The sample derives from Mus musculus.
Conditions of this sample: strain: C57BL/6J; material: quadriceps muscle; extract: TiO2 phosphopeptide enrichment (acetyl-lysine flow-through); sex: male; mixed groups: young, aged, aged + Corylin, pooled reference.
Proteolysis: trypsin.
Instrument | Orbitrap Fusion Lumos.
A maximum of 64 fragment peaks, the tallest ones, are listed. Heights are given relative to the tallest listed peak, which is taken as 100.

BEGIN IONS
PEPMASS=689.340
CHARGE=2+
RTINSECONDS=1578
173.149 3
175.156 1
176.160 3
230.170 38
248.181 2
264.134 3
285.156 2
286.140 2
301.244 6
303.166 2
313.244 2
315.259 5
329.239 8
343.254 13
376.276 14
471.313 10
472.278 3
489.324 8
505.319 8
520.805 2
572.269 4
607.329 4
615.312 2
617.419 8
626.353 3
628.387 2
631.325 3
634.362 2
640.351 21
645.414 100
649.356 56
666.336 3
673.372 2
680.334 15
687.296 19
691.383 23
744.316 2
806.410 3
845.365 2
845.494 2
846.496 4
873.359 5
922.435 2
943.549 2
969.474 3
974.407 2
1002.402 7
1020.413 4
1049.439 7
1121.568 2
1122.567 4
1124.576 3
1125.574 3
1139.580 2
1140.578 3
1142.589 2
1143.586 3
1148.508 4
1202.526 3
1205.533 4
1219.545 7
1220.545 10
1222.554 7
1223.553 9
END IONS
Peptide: [TMT6plex]-VY[Phospho]DGEEK[TMT6plex] (confidence 0.99)
Mods: a TMT 6/10/11-plex tag on the N-terminus, phosphorylation on Y2 and a TMT 6/10/11-plex tag on K7
Chemical formula: C52[13C]8H95N10[15N]2O22P
Calculated monoisotopic mass: 1376.6631 Da
Matched intensity: 37%
Protein match: Vacuolar protein-sorting-associated protein 36 (Vps36, Q91XD6)
Neutral mass: 1376.665 Da
Order taken from the database: none
Fragment ions:
376.276: y1
505.319: y2
634.362: y3
691.383: y4
806.410: y5
1049.439: y6
329.239: b1
572.269: b2
687.296: b3
744.316: b4
873.359: b5
1002.402: b6
673.372: y4-H2O
301.244: a1
845.365: a5
974.407: a6
640.351: parent-H3PO4++
680.334: parent-H2O++
230.170: intact tag